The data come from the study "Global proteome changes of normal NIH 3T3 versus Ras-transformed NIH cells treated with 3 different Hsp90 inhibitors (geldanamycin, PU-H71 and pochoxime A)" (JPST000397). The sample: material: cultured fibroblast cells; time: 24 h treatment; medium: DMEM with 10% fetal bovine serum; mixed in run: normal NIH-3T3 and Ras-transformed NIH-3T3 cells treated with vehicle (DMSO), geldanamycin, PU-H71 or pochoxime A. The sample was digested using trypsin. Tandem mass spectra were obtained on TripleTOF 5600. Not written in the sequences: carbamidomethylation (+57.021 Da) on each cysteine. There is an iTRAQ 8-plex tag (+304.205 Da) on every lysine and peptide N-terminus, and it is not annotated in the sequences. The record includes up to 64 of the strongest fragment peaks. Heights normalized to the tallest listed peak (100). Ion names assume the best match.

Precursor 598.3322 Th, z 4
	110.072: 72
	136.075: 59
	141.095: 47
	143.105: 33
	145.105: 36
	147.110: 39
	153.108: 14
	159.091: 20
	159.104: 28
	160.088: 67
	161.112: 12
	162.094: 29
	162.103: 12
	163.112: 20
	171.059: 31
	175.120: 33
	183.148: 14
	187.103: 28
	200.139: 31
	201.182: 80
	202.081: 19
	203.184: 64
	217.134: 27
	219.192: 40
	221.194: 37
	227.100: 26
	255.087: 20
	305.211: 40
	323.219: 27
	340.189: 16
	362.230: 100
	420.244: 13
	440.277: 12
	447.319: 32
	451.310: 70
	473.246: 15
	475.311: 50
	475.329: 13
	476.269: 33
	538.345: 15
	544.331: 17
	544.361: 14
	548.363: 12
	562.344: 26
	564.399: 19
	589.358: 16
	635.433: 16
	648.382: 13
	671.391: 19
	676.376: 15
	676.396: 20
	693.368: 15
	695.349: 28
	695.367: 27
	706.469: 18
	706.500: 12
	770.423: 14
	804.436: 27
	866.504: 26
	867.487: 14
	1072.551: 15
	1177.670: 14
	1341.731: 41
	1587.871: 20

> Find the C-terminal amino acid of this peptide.
K, lysine.

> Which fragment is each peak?
- 110.07: imm(H)
- 305.21: cleaved tag
- 362.23: b1
- 447.32: a2
- 451.31: y1
- 475.31: b2
- 544.33: b3-18
- 562.34: b3
- 564.40: y2
- 635.43: y3
- 676.40: b4
- 706.47: y4
- 804.44: b5
- 866.50: y5

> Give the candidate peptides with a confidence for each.
GISNQPFPELHCAALK - 0.99

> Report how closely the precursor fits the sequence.
The calculated m/z is 598.3332, so the error is -1.7 ppm.

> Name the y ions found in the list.
y1, y2, y3, y4 and y5.

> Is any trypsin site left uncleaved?
No missed sites.